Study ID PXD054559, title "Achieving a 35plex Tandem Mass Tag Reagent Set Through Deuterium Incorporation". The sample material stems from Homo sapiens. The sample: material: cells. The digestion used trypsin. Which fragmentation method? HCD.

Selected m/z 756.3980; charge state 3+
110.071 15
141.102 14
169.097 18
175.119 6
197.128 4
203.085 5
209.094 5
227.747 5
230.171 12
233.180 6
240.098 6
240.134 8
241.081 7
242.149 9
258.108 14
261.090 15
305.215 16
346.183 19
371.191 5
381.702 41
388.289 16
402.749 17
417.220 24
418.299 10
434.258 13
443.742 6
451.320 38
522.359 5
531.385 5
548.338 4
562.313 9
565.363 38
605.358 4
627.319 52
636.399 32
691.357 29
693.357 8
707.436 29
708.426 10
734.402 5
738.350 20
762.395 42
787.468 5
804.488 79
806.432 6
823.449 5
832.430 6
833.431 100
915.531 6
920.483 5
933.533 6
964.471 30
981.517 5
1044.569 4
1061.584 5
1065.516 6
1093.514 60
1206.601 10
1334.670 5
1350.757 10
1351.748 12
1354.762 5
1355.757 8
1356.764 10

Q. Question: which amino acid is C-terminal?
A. K (lysine).

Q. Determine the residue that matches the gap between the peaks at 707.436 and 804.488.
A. The match is proline (P): gap 97.052, residue mass 97.053.

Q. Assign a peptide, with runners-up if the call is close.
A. {"(tmtpro)-EQEAAMEIQEPAANK(tmtpro)": 0.99}

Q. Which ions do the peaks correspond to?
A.
141.102 internal-PA-CO
169.097 internal-PA
203.085 internal-AM
240.098 internal-QE-H2O
240.134 internal-PAA
242.149 internal-IQ
258.108 internal-QE
261.090 internal-ME
305.215 cleaved tag
371.191 internal-EIQ
402.749 y5++
434.258 b1
451.320 y1
548.338 y2-NH3
562.313 b2
565.363 y2
636.399 y3
691.357 b3
707.436 y4
734.402 a4
762.395 b4
787.468 y5-NH3
804.488 y5
833.431 b5
933.533 y6
964.471 b6
1044.569 y7-NH3
1061.584 y7
1065.516 a7
1093.514 b7
1206.601 b8

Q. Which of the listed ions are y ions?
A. y1, y2, y3, y4, y5, y6 and y7.

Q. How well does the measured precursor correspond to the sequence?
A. By calculation the m/z is 756.3993, which means an error of -1.7 ppm.

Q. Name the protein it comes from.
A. PHD finger protein 3 (PHF3, Q92576), residues 1069 to 1083.